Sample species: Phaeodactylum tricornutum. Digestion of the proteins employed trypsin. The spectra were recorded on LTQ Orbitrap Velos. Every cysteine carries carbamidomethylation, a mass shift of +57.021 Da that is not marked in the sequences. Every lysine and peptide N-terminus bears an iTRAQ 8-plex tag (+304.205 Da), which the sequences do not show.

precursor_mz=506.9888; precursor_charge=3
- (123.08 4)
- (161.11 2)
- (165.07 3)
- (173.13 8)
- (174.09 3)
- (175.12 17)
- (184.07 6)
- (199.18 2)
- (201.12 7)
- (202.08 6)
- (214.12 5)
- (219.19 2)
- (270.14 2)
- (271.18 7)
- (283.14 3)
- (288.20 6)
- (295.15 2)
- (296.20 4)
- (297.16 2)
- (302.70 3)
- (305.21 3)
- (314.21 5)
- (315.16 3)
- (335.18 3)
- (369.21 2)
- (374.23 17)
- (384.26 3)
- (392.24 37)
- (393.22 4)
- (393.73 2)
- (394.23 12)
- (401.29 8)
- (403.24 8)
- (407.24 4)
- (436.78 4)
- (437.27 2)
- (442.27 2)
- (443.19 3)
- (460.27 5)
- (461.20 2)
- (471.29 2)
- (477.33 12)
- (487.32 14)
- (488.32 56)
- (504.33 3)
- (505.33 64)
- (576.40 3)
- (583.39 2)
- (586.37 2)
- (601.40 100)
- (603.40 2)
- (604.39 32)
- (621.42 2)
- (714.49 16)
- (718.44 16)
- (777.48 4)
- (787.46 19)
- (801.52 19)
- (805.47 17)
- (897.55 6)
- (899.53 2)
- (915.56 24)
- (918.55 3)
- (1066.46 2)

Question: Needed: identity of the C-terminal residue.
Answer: R, that is, arginine.

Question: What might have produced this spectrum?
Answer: SIVNSIISLIR
ID confidence: firm

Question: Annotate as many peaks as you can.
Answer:
173.13 SI-CO internal
174.09 NS-CO internal
175.12 y1
184.07 NS-H2O internal
201.12 SI internal
202.08 NS internal
214.12 VN internal
271.18 y2-NH3
288.20 y2
296.20 SII-H2O internal
297.16 NSI-H2O internal
305.21 whole tag
314.21 SII internal
315.16 NSI internal
384.26 y3-NH3
392.24 b1
401.29 y3
471.29 y4-NH3
477.33 a2
487.32 b2-H2O
488.32 y4
505.33 b2
576.40 a3
583.39 y5-H2O
601.40 y5
604.39 b3
714.49 y6
718.44 b4
777.48 a5
787.46 b5-H2O
801.52 y7
805.47 b5
897.55 y8-H2O
915.56 y8
918.55 b6

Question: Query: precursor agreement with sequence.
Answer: The calculated m/z is 506.9889, so the error is -0.1 ppm.